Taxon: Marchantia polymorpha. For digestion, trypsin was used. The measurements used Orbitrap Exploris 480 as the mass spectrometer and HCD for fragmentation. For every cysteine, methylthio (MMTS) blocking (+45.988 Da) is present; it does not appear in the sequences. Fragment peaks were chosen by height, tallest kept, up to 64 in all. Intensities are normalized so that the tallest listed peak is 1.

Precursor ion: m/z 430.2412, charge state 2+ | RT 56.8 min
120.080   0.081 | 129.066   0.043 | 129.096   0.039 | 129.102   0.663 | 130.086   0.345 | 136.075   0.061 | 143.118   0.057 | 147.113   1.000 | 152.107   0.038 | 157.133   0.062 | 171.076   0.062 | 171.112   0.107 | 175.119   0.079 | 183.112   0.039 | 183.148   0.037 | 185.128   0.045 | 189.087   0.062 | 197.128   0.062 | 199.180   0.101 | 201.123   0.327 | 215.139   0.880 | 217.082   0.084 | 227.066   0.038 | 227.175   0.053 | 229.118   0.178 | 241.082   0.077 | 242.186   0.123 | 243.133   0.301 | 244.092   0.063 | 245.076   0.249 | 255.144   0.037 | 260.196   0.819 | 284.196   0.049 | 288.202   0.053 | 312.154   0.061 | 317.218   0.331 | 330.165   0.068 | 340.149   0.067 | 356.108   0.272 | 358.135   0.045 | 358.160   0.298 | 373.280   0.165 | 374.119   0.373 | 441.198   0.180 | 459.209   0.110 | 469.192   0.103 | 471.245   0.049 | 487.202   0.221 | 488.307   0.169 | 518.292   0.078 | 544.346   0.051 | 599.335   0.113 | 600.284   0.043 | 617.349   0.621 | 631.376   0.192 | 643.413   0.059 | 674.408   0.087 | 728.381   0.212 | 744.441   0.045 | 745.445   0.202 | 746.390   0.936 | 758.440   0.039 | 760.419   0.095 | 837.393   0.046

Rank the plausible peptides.
LEEDILK [strong]

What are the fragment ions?
129.10: y1-H2O | 130.09: y1-NH3 | 147.11: y1 | 199.18: int. IL-CO | 201.12: int. DI-CO | 215.14: a2 | 217.08: int. ED-CO | 227.07: int. ED-H2O | 227.18: int. IL | 229.12: int. DI | 242.19: y2-H2O | 243.13: b2 | 245.08: int. ED | 260.20: y2 | 340.15: int. EDI-H2O | 356.11: int. EED-H2O | 358.16: int. EDI | 373.28: y3 | 374.12: int. EED | 459.21: a4 | 469.19: b4-H2O | 471.25: int. EDIL | 487.20: b4 | 488.31: y4 | 599.34: y5-H2O | 600.28: b5 | 617.35: y5 | 728.38: y6-H2O | 746.39: y6

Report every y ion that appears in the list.
y1, y2, y3, y4, y5 and y6.

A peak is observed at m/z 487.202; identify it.
m/z 487.202 is labelled b4, which refers to the first 4 residues (LEED), charge 1+.

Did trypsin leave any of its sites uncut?
There are none.